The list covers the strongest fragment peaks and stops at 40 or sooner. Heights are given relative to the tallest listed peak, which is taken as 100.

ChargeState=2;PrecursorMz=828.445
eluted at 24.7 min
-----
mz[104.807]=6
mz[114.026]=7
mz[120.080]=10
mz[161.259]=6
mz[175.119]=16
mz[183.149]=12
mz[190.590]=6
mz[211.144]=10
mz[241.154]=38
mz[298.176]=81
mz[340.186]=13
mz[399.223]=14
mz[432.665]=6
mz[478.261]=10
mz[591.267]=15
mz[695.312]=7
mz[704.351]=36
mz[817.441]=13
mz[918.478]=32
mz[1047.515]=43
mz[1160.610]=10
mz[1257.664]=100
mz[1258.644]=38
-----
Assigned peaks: 1257.66 is y11 | 298.18 is b3 | 1047.52 is y9 | 241.15 is b2 | 704.35 is y6 | 918.48 is y8 | 175.12 is y1 | 591.27 is y5 | 399.22 is b4 | 340.19 is internal-PIE | 817.44 is y7 | 183.15 is internal-PI-CO | 1160.61 is y10 | 211.14 is internal-PI | 478.26 is b5-H2O
Proposed sequence: [Formyl]-VLGTPIETIIATEDR
Estimated confidence: fairly high, 85%
PTMs: formylation on the N-terminus; Chemical formula: C72H122N18O26; Calculated monoisotopic mass: 1654.8778 Da; Intensity explained: 84%; Observed mass: 1654.875 Da; Residues the ladder does not order: V1-L2, A11-D14

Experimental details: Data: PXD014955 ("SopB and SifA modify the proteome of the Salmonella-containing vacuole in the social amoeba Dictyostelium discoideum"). Species in the dataset: Dictyostelium discoideum and Salmonella enterica subsp. enterica serovar Typhimurium str. 14028S. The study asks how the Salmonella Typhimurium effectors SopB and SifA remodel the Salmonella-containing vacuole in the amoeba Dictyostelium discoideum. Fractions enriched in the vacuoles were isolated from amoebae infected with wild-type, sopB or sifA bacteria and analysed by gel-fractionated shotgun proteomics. Vacuole-enriched fractions run on NuPAGE 4-12% gel, each lane cut into 10 slices, reduced, alkylated, in-gel trypsin digestion, C18 desalting; nano-LC (EASY-nLC 1000, 15 cm C18, 30 min gradient) on Q Exactive Plus, DDA top-10 HCD. The digesting enzyme was trypsin. How were the ions fragmented? By HCD.